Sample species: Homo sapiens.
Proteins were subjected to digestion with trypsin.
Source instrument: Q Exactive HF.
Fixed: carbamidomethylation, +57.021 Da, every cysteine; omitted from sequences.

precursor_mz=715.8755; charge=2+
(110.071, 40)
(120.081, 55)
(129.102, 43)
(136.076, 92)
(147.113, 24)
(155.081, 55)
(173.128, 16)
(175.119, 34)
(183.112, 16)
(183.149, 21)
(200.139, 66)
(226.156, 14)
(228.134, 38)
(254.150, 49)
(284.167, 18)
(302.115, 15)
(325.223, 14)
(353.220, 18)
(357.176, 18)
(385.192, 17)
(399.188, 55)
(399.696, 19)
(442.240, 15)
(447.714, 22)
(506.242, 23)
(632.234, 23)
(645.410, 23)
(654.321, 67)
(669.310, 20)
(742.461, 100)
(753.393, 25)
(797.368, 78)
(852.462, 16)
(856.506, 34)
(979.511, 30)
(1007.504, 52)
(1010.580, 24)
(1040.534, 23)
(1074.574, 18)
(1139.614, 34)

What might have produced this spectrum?
NLEAM(ox)NPPLFLR
Est. probability: 99%

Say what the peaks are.
742.461 = y6 | 200.139 = a2 | 120.081 = immonium F | 228.134 = b2 | 175.119 = y1 | 1139.614 = y10-CH4SO | 856.506 = y7 | 1010.580 = y9-CH4SO | 645.410 = y5 | 1074.574 = y9 | 357.176 = b3